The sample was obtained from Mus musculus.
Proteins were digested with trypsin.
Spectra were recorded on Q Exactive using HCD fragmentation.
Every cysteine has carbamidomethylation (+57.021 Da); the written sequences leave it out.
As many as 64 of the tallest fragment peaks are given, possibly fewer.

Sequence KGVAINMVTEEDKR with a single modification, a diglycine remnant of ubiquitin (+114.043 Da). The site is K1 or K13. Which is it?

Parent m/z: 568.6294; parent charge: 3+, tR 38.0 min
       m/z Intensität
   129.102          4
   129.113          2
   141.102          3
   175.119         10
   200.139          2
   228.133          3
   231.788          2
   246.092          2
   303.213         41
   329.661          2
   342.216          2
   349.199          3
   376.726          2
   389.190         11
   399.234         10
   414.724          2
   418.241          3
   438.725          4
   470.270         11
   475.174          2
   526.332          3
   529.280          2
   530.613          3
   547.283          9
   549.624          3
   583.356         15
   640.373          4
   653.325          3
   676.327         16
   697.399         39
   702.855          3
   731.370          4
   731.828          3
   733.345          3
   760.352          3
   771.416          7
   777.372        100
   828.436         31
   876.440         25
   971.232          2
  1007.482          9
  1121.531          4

For y2 at 303.213, b6 at 697.399 and y6 at 777.372, K1 gives a match and placement on K13 gives none. K[+114.0429]GVAINMVTEEDKR, with K1 as the site.

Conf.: 0.99
What each peak is: 175.119 -> y1 +R | 303.213 -> y2 +K | 418.241 -> y3 +D | 547.283 -> y4 +E | 676.327 -> y5 +E | 777.372 -> y6 +T | 389.190 -> y6^2 | 876.440 -> y7 +V | 438.725 -> y7^2 | 1007.482 -> y8 +M | 1121.531 -> y9 +N | 653.325 -> y11^2 +AI | 702.855 -> y12^2 +V | 731.370 -> y13^2 +G | 399.234 -> b3 +K[+114.0429]GV | 470.270 -> b4 +A | 583.356 -> b5 +I | 697.399 -> b6 +N | 349.199 -> b6^2 | 828.436 -> b7 +M | 414.724 -> b7^2 | 329.661 -> y5-H2O^2 | 760.352 -> y6-NH3 | 200.139 -> int(IN-CO) | 228.133 -> int(IN) | 246.092 -> int(NM) | 129.113 -> imm(R)